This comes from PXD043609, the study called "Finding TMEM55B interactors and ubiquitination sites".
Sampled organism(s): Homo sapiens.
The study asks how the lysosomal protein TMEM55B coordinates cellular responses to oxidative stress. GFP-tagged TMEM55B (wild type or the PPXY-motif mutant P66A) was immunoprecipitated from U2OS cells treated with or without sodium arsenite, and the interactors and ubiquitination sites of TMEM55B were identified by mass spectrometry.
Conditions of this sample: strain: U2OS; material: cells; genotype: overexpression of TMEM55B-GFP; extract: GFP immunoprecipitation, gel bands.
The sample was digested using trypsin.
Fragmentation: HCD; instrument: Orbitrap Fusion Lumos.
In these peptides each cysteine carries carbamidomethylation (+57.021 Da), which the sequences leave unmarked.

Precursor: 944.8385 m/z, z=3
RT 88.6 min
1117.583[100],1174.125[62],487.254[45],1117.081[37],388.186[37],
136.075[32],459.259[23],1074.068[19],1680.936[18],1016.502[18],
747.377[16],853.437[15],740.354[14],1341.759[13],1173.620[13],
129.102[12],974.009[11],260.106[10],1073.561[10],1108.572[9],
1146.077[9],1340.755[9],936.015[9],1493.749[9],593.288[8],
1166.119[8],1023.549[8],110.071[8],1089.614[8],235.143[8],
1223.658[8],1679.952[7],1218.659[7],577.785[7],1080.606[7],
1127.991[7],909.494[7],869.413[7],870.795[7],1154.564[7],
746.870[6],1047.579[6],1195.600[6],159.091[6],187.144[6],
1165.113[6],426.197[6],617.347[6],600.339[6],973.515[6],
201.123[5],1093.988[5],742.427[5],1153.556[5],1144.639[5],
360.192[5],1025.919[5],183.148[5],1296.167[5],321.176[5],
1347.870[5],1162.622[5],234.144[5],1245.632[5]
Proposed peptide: [Gln->pyro-Glu]-QIYVISTVTRPVPLEHYLFTGNSSK (0.99)
Intensity explained: 52%
Bonds covered: 14 of 24
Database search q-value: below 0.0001
Source protein: Superkiller complex protein 2 (SKIC2, Q15477)
Residues: 474-498
Order not shown by the fragments: Q1-Y3, T7-V8, T9-R10, P11-V12, P13-E15, T20-N22, S24-K25
Assigned peaks:
b4+	487.254
y20++	1117.081
b3+	388.186
imm. Y	136.075
a4+	459.259
y19++ iso1	1074.068
y9+	1016.502
y8+	853.437
y7+	740.354
b12+ iso1	1341.759
y21++	1173.620
y1-H2O+	129.102
y17++ iso1	974.009
y19++	1073.561
y20-NH3++	1108.572
b12+	1340.755
y6+	593.288
imm. H	110.071
b11-H2O+	1223.658
b15+	1679.952
y10+ iso1	1154.564
y13++	746.870
y21-NH3++	1165.113
b5+	600.339
y17++	973.515
internal IS	201.123
y10+	1153.556
b10+	1144.639
a3+	360.192
y23-NH3++	1296.167
y3+	321.176
b20-NH3++	1162.622
y2+	234.144